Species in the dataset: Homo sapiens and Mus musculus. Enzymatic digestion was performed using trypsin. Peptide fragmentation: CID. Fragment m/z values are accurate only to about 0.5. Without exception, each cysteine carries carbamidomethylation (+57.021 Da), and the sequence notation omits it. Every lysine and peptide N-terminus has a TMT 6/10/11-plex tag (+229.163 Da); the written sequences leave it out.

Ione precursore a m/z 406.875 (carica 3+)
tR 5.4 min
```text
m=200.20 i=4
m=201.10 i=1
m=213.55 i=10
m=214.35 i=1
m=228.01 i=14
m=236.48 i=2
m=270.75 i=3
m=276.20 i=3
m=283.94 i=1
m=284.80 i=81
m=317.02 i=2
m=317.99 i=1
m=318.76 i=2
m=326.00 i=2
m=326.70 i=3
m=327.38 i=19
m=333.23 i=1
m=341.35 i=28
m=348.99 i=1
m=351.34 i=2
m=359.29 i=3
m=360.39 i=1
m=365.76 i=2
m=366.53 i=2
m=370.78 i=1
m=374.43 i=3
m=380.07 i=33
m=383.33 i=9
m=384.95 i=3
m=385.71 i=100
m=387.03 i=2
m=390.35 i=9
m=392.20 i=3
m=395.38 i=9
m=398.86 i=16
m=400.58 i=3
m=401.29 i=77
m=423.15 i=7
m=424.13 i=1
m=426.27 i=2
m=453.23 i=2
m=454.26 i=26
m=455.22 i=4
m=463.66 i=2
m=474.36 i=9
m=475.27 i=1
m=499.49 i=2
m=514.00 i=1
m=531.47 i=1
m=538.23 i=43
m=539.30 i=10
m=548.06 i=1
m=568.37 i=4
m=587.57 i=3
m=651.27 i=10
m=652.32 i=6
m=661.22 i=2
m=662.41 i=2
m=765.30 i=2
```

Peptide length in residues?
The peptide is 8 residues long.

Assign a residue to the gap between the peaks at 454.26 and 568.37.
The peaks are 114.11 apart, matching asparagine (N) with residue mass 114.04.

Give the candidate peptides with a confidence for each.
SHNLDM[Oxidation]TR [0.98]

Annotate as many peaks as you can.
276.20 [y2], 284.80 [b3++], 341.35 [b4++], 383.33 [y6++], 398.86 [b5++], 423.15 [y3], 424.13 [y3 13C], 454.26 [b2], 455.22 [b2 13C], 538.23 [y4], 539.30 [y4 13C], 568.37 [b3], 651.27 [y5]

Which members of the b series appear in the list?
b2, b3, b4 and b5.

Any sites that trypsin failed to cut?
There are none.

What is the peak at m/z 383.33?
What appears at m/z 383.33 is y6++, namely the last 6 residues (NLDMTR), charge 2+.